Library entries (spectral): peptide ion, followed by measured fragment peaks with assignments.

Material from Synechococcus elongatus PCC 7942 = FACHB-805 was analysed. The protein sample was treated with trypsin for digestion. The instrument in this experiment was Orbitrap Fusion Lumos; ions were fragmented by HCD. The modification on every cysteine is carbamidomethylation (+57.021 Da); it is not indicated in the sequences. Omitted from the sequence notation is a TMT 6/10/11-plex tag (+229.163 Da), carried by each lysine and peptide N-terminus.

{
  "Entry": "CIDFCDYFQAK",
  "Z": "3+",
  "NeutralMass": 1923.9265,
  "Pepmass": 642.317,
  "mz": [115.604, 116.017, 119.049, 120.081, 133.043, 136.072, 136.076, 155.082, 165.102, 175.119, 176.160, 185.056, 217.097, 230.060, 230.170, 235.108, 238.149, 248.070, 251.103, 276.065, 276.134, 279.098, 279.184, 283.144, 309.660, 332.125, 335.704, 353.210, 362.206, 376.276, 390.201, 408.700, 417.705, 423.133, 439.128, 447.313, 475.290, 503.285, 557.363, 558.345, 575.372, 618.312, 687.402, 705.414, 722.440, 737.386, 743.444, 765.381, 834.401, 856.497, 885.502, 897.415, 925.412, 948.537, 949.430, 957.535, 968.454, 1000.534, 1039.438, 1040.438, 1128.642, 1175.506, 1203.503, 1350.565],
  "i": [2.5, 2.0, 4.2, 100.0, 17.6, 2.1, 90.3, 4.3, 9.3, 3.9, 1.6, 2.5, 2.5, 2.0, 18.9, 1.9, 6.7, 2.1, 6.5, 10.1, 5.7, 1.6, 7.5, 3.6, 5.6, 3.1, 6.2, 1.5, 3.1, 36.7, 13.3, 1.6, 2.6, 3.1, 1.7, 68.3, 3.5, 12.1, 3.3, 19.3, 47.5, 63.4, 2.0, 3.4, 21.0, 4.5, 2.0, 24.8, 3.0, 1.5, 2.6, 3.2, 5.2, 2.7, 1.6, 1.7, 3.1, 2.1, 1.5, 64.1, 2.6, 4.4, 9.8, 1.7],
  "ann": ["", "", "", "Imm-F", "Imm-C(cam)", "", "Imm-Y", "", "", "", "", "", "", "", "cleaved tag", "", "", "internal CD-CO", "internal DY-CO", "internal CD", "internal FQ", "internal DY", "", "", "", "", "", "y4-NH3++", "a1+", "y1+", "b1+", "", "", "internal DFC", "internal CDY", "y2+", "a2+", "b2+", "y3-H2O+", "y3-NH3+", "y3+", "b3+", "", "y4-NH3+", "y4+", "a4+", "", "b4+", "", "", "y5+", "a5+", "b5+", "", "", "", "", "y6+", "", "b6+", "", "a7+", "b7+", "b8+"]
}
Estimated probability: 99%